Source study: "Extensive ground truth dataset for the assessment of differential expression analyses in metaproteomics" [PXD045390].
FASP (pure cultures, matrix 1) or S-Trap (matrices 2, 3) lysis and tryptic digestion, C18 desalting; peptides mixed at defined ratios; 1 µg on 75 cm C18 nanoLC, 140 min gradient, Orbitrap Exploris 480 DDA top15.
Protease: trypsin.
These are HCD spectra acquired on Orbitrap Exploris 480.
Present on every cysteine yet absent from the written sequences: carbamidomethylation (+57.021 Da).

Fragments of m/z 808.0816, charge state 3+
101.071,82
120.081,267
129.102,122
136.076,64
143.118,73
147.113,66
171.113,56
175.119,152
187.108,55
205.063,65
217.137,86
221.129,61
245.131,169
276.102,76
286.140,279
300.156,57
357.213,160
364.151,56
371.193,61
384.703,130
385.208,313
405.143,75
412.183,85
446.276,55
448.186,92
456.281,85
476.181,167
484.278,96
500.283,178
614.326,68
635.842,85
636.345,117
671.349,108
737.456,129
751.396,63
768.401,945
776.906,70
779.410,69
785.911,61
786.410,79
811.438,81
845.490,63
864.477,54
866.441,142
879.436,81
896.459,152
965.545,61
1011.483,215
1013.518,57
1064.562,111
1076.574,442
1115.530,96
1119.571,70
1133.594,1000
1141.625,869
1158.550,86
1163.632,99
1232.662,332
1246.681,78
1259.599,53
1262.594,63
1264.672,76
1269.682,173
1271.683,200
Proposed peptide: ADLPVKLPDDVTFDQPGNPLDR (99%)
Modified residues: none; Chemical formula: C107H168N28O36; Calculated mass: 2421.2176 Da; Mass error: +2.2 ppm; Bond coverage: 13 of 21; Observed mass: 2421.223 Da
Peaks accounted for:
- y7, 768.401
- F immonium, 120.081
- y9, 1011.483
- y4, 500.283
- y1, 175.119
- y8, 896.459
- y7^2, 384.703
- b7, 737.456
- b10, 1064.562
- y6, 671.349
- b11, 1163.632
- y10, 1158.550
- Q immonium, 101.071
- y8-17, 879.436
- b12-18, 1246.681
- b12, 1264.672
- y5, 614.326
- b3, 300.156
- y18^2, 1013.518
- int. TFD, 364.151
- y11, 1259.599
Probable second peptide in the scan: AEM[Oxidation]GAPDLADAIWLK [z=2] - y1 147.113, b4 405.143, y3 446.276, b5 476.181, y10 1141.625, y12 1269.682